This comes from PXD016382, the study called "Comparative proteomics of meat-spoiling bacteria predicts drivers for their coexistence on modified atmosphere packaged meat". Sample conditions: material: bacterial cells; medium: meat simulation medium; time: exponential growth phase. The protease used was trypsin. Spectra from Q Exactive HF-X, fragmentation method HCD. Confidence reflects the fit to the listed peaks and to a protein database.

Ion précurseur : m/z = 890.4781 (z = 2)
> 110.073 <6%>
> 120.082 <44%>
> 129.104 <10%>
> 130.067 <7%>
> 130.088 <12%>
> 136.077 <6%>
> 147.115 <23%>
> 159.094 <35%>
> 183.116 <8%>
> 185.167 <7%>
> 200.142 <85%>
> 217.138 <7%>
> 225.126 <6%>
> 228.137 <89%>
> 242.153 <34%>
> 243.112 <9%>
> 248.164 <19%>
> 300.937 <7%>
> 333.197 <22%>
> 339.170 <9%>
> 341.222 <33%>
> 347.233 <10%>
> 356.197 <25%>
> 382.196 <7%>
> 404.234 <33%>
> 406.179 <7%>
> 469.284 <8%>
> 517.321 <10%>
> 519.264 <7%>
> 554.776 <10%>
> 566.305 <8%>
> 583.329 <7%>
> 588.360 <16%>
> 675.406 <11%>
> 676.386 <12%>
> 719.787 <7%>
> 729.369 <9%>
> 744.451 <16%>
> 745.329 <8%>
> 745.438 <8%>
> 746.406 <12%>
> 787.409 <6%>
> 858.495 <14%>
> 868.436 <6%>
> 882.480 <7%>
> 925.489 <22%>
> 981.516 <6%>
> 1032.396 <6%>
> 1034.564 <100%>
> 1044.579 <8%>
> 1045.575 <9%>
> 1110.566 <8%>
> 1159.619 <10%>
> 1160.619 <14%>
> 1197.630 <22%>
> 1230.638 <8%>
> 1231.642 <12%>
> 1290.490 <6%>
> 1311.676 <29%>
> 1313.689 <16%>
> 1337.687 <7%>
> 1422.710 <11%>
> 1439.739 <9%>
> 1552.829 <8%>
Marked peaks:
immonium F	120.082
y1-H2O	129.104
y1-NH3	130.088
immonium Y	136.077
y1	147.115
a2	200.142
b2	228.137
internal LQ	242.153
internal QN	243.112
y2	248.164
b3	341.222
y3	347.233
internal LQN	356.197
internal QNY	406.179
b4	469.284
internal LQNY	519.264
b5-NH3	566.305
b5	583.329
y6	675.406
b6-NH3	729.369
y9	1034.564
y10	1197.630
y11	1311.676
y12-NH3	1422.710
y12	1439.739
y13	1552.829
Peptide: NILQNYPFDNTLVTK
Match probability: 0.99
Other contenders: none in contention
Modifications: none
Monoisotopic mass: 1778.9203 Da
Mass error: +12.0 ppm
Share of listed intensity explained: 60%
Bonds covered: 9 of 14
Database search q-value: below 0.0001
Order not shown by the fragments: N1-I2, P7-D9, N10-L12
Likely co-fragmented peptide: M[Oxidation]IHDTMNGDGSNFADWNGVAIAWK (3+), giving y2 333.197, y3 404.234, y4 517.321, y5 588.360, y7 744.451, y8 858.495, y9 1044.579, y11 1230.638